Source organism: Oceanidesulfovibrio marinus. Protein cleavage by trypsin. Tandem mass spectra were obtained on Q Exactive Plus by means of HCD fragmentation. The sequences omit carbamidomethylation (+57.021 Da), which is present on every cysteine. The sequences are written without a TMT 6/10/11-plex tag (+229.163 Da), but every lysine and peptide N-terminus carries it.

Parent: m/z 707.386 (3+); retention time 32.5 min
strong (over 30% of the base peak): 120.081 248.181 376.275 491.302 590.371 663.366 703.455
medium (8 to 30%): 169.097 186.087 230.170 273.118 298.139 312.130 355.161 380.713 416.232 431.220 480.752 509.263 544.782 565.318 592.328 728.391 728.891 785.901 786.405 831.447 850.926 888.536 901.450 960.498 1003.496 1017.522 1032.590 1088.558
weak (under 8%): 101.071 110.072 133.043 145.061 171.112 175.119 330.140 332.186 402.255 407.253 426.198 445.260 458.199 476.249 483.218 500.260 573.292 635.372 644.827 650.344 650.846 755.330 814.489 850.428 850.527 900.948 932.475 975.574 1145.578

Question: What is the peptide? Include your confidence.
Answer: AGSFAPAEGAGSGQIVDK
Estimated confidence: near certain

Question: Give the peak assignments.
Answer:
376.275 y1
491.302 y2
590.371 y3
703.455 y4
888.536 y6
975.574 y7
1032.590 y8
445.260 b3
592.328 b4
663.366 b5
960.498 b8
1017.522 b9
1088.558 b10
1145.578 b11
814.489 y5-NH3
407.253 y5-H2O²⁺
635.372 a5
145.061 GS internal
169.097 AP internal
186.087 GQ internal
273.118 SGQ internal
298.139 PAE internal
330.140 GSGQ internal
355.161 PAEG internal
426.198 PAEGA internal
483.218 PAEGAG internal
101.071 imm(Q)
120.081 imm(F)
230.170 cleaved tag